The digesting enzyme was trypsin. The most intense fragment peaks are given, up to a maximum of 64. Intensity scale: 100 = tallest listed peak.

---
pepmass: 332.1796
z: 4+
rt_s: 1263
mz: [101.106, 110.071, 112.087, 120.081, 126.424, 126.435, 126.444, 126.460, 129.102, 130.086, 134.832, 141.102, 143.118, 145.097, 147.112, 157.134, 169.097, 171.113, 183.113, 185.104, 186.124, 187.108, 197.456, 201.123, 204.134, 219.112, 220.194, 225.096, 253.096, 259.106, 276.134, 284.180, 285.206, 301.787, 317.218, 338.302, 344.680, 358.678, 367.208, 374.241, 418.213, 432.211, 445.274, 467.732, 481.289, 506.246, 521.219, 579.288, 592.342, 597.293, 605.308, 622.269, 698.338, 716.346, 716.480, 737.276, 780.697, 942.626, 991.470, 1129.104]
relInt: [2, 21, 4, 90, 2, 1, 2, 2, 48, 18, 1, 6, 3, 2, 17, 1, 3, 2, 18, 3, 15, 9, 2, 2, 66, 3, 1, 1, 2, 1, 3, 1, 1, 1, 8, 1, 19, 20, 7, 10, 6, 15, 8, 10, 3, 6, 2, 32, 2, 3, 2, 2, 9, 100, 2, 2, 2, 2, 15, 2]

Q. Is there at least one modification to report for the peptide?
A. No modifications to list.

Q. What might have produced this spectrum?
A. EVRPDHFAGLGK
Confidence: firm, 99%

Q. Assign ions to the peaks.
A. 101.106: Imm-K | 110.071: Imm-H | 112.087: Imm-R-NH3 | 120.081: Imm-F | 129.102: y1-H2O | 130.086: y1-NH3 | 143.118: int. GL-CO | 147.112: y1 | 171.113: int. GL | 186.124: y2-H2O | 187.108: y2-NH3 | 201.123: a2 | 204.134: y2 | 219.112: int. FA | 276.134: int. FAG | 317.218: y3 | 358.678: b6-H2O^2 | 367.208: b3-H2O | 374.241: y4 | 432.211: b7-H2O^2 | 445.274: y5 | 467.732: b8-H2O^2 | 506.246: int. RPDH | 579.288: b5-H2O | 592.342: y6 | 597.293: b5 | 716.346: b6-H2O | 991.470: b9-H2O

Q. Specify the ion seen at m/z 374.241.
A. m/z 374.241, ion y4, the last 4 residues (GLGK), charge 1+.

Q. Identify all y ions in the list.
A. y1, y2, y3, y4, y5 and y6.

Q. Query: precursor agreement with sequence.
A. Using the theoretical m/z of 332.1795, one obtains an error of +0.4 ppm.

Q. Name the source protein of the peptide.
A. YCII-related domain-containing protein (SMACR_05525, A0A8S8ZXJ2), residues 94 to 105.